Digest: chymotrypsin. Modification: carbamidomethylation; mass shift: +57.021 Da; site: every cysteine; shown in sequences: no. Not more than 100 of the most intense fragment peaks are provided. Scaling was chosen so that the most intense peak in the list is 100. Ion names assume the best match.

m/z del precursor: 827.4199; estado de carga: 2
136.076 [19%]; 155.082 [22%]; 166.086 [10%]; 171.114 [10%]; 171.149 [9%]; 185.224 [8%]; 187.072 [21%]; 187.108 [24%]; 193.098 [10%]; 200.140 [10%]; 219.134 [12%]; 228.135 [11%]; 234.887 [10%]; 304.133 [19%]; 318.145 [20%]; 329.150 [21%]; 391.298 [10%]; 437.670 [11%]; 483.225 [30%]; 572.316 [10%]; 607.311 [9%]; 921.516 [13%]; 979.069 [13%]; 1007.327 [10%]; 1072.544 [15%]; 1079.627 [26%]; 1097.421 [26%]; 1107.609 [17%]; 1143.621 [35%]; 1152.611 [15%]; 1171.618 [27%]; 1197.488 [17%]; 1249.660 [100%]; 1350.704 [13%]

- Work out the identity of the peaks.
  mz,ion
136.076,Imm-Y
155.082,int. PG
166.086,y1
304.133,b3
318.145,int. PGY
329.150,y2
483.225,y4
1072.544,b10
1143.621,a11
1152.611,y10
1171.618,b11
1249.660,y11
1350.704,y12

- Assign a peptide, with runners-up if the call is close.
  VGM(ox)TPTLAREVPGYF
Estimated confidence: confident

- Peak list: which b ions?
  b3, b10 and b11.

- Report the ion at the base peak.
  The signal at m/z 1249.660 corresponds to y11, namely the last 11 residues (PTLAREVPGYF), charge 1+.